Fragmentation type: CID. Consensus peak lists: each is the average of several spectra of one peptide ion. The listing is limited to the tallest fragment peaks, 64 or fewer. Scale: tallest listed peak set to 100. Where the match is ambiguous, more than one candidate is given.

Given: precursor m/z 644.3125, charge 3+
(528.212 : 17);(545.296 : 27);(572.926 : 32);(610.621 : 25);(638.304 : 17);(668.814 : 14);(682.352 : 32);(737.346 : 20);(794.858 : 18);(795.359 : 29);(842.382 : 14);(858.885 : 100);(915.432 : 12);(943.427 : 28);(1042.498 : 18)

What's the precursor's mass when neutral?
A neutral mass of 1929.916 Da follows from (m/z − 1.00728) × 3.

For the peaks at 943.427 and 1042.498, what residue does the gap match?
Measured gap 99.071 versus residue mass 99.068: a match to valine (V).

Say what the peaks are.
545.296 y5 | 572.926 y15^3 | 610.621 y16^3 | 638.304 prec-H2O^3 | 668.814 y11^2 | 682.352 y6 | 737.346 y12^2 | 794.858 y13^2 | 795.359 y13^2 isotope | 842.382 y7 | 858.885 y15^2 | 915.432 y16^2 | 943.427 y8 | 1042.498 y9

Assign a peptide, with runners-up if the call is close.
TLGADHFFVTC[Carbamidomethyl]HDVGVR (confidence 0.99)